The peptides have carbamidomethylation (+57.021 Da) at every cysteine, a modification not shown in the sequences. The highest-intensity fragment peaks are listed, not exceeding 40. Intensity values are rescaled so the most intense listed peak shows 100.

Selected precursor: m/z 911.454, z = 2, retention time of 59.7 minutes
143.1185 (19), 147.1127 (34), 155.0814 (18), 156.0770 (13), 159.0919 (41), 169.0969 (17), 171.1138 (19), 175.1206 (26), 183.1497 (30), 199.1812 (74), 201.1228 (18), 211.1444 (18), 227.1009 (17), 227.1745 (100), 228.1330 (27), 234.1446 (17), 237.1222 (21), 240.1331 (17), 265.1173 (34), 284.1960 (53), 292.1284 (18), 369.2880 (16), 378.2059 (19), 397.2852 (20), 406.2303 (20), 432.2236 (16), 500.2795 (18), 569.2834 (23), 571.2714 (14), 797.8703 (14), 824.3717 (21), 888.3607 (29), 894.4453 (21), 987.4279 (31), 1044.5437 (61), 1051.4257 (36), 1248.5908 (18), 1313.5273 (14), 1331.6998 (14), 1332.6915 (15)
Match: ILLGLNFYGM[Oxidation]DYATSK
ID confidence: secure, 98%
Modified residues: oxidation on M10
Chemical formula: C84H128N18O25S
Bonds covered: 8 of 15
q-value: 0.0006
From protein: Chitinase domain-containing protein 1 (CHID1, Q9BWS9)
Assigned peaks: 147.1127 is y1 | 234.1446 is y2 | 406.2303 is y4 | 569.2834 is y5 | 888.3607 is y8 | 1051.4257 is y9 | 227.1745 is b2 | 397.2852 is b4 | 824.3717 is y8-CH4SO | 199.1812 is a2 | 369.2880 is a4 | 284.1960 is internal-LLG | 432.2236 is internal-GLNF

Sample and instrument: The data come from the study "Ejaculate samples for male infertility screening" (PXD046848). Biological source: Homo sapiens. Sample conditions: material: whole ejaculate; clinical group: healthy normozoospermic fertile. Enzyme used for proteolysis: trypsin. MS/MS acquired on Q Exactive HF.